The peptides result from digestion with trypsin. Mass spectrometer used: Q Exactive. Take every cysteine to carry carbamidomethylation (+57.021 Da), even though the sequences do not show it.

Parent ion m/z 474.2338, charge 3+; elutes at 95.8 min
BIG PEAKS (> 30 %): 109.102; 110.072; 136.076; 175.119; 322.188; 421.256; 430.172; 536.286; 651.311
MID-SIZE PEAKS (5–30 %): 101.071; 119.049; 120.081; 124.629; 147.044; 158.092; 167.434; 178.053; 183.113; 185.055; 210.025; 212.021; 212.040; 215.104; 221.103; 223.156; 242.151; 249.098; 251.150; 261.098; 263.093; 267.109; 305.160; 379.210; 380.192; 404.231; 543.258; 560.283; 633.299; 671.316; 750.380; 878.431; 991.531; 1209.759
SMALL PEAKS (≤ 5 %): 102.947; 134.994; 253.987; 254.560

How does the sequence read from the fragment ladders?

The precursor sits at m/z 474.2338 with charge 3+, so the neutral mass is 1419.680 Da.

y-ion ladder, read starting at the C-terminus, from H2O plus a proton (19.018):
y1 175.119: +156.101 = R
y2 322.188: +147.069 = F
y3 421.256: +99.068 = V
y4 536.286: +115.030 = D
y5 651.311: +115.025 = D
y6 750.380: +99.069 = V
y7 878.431: +128.051 = Q
y8 991.531: +113.100 = L/I
Beyond the last y ion, up to the whole peptide (MH+): 429.16 = a gap, left open

b ladder from the N-terminus, baseline proton = 1.007:
b 430.172: +429.165 = a gap, left open
b 543.258: +113.086 = L/I
b 671.316: +128.058 = Q

Partial sequence: [429.165 Da]LQVDDVFR. Each L may be isoleucine.

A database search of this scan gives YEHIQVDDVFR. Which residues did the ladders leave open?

- YEH: calculated 429.165, observed 429.165
Its calculated mass is 1419.678 Da, and the precursor gives 1419.680.

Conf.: confident
Fragment annotation:
- 136.076: Imm-Y
- 651.311: y5
- 430.172: b3
- 421.256: y3
- 536.286: y4
- 110.072: Imm-H
- 322.188: y2
- 175.119: y1
- 543.258: b4
- 101.071: Imm-Q
- 267.109: int. EH
- 249.098: int. EH-H2O
- 750.380: y6
- 305.160: y2-NH3
- 671.316: b5
- 120.081: Imm-F
- 251.150: int. HI
- 380.192: int. EHI
- 878.431: y7
- 158.092: y1-NH3
- 991.531: y8
- 223.156: int. HI-CO
- 242.151: int. IQ
- 404.231: y3-NH3
- 633.299: y5-H2O
- 215.104: int. VD
- 379.210: int. HIQ